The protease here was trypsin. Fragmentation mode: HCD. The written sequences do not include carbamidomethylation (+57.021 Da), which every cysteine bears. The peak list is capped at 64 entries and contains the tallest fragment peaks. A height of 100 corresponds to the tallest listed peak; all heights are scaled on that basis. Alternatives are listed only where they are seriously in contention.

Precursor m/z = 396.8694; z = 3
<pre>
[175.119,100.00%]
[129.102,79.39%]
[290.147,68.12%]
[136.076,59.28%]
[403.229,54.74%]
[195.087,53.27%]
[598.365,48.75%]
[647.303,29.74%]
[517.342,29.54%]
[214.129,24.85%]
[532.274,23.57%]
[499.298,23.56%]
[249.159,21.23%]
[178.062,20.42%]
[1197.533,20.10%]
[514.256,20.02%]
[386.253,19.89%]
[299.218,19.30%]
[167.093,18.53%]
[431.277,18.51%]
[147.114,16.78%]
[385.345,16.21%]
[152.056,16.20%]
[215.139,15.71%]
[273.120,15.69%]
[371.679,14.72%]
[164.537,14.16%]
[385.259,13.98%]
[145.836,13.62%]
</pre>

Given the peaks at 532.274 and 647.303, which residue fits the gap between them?
The gap is 115.029, which matches aspartate (D), residue mass 115.027.

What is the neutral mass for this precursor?
Subtract 1.00728 from the m/z and multiply the result by 3: 1187.586 Da.

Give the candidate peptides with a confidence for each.
GRLSQDEIDR
ID confidence: confident, 99%

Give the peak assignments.
y1: 175.119
y2: 290.147
y3: 403.229
y4: 532.274
y5: 647.303
b2: 214.129
y2-NH3: 273.120
y4-H2O: 514.256
a3: 299.218

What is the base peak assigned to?
At m/z 175.119 the ion is y1, which denotes the last residue (R), charge 1+.